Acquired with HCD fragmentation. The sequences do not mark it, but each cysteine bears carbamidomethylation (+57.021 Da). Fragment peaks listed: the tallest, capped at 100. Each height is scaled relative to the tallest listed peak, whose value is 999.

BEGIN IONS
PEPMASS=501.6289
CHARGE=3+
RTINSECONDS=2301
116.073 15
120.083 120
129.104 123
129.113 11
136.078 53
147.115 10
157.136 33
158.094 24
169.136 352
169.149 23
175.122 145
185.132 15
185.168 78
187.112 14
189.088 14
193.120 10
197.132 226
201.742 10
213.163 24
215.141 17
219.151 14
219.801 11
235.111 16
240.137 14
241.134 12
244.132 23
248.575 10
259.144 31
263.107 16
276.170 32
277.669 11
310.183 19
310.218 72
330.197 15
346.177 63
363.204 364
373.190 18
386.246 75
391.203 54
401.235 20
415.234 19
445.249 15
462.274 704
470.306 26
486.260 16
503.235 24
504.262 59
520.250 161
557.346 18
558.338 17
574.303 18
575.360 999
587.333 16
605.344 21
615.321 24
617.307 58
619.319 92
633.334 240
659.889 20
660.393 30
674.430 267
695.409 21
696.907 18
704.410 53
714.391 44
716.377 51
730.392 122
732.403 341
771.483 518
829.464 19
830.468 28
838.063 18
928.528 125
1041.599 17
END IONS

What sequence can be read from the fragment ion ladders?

The precursor, m/z 501.6289 with charge state 3+, has neutral mass 1501.865 Da.

y series (read from the C-terminus; start 19.018, water plus a proton):
y1 175.122: +156.104 = R
y2 276.170: +101.048 = T
y3 363.204: +87.034 = S
y4 462.274: +99.070 = V
y5 575.360: +113.086 = L/I
y6 674.430: +99.070 = V
y7 771.483: +97.053 = P
Remainder from the last y ion to MH+: 731.39 = an unassigned stretch

b ions in order from the N-terminus, measured from a proton (1.007):
b2 263.107: +262.100 = possibly D + F, or M + M (order not shown)
b3 391.203: +128.096 = K
b4 520.250: +129.047 = E
b5 633.334: +113.084 = L/I
b6 732.403: +99.069 = V
b7 829.464: +97.061 = P
b8 928.528: +99.064 = V

Together the steps give (262.100 Da)KELVPVLVSTR, with each open stretch written as its mass. Any L could be I.

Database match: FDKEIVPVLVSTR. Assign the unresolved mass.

Gap 262.100 -> FD (262.095)
The whole peptide comes to 1501.850 Da, against 1501.865 measured.

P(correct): 99%
Marked peaks:
175.122 → y1
276.170 → y2
363.204 → y3
462.274 → y4
575.360 → y5
674.430 → y6
771.483 → y7
386.246 → y7^2+
263.107 → b2
391.203 → b3
520.250 → b4
633.334 → b5
732.403 → b6
829.464 → b7
415.234 → b7^2+
928.528 → b8
158.094 → y1-17
259.144 → y2-17
346.177 → y3-17
445.249 → y4-17
557.346 → y5-18
558.338 → y5-17
373.190 → b3-18
615.321 → b5-18
714.391 → b6-18
235.111 → a2
704.410 → a6
169.136 → int(VP-28)
185.168 → int(IV-28)
187.112 → int(VS)
189.088 → int(ST)
197.132 → int(VP)
213.163 → int(IV)
244.132 → int(DK)
310.218 → int(IVP)
470.306 → int(KEIV)
486.260 → int(DKEI)
120.083 → imm. F